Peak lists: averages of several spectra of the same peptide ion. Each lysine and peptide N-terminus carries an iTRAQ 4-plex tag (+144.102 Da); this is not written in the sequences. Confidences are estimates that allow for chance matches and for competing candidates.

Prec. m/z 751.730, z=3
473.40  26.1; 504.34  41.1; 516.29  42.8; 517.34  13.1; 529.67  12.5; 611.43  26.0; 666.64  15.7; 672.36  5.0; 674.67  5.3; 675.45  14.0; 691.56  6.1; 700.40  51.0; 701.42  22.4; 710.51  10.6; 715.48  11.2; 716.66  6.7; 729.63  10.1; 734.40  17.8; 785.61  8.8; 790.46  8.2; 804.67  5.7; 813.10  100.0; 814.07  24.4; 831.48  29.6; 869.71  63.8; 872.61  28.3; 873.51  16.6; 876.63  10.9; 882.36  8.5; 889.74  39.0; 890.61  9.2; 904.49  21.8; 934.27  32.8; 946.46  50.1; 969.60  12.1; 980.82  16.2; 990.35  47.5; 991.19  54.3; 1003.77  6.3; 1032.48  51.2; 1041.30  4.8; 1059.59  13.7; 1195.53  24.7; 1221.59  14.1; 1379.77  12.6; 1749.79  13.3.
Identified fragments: y8^2 = 473.40, y3 = 504.34, b3 = 516.29, b3+i = 517.34, y9^2 = 529.67, y10^2 or b4-H2O = 611.43, a5 = 672.36, y11^2 = 675.45, b5 = 700.40, b5+i = 701.42, y5 = 734.40, y14-NH3^2 = 804.67, y14^2 = 813.10, y6 = 831.48, y15^2 = 869.71, b7 = 904.49, y16^2 = 934.27, y17^2 = 990.35, b8 = 1032.48, b9 = 1195.53, y10 = 1221.59, b15 = 1749.79
Putative peptide: ELELAGFQYLGGPDDGKR
Confidence: 99%
Monoisotopic mass: 2252.1681 Da; Share of listed intensity explained: 63%; Stretches of unproven order: G6-F7, G16-R18

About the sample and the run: The biological source of the sample is Arabidopsis thaliana. MS/MS fragmentation: CID. MS2 resolution: low (0.5 m/z tolerance).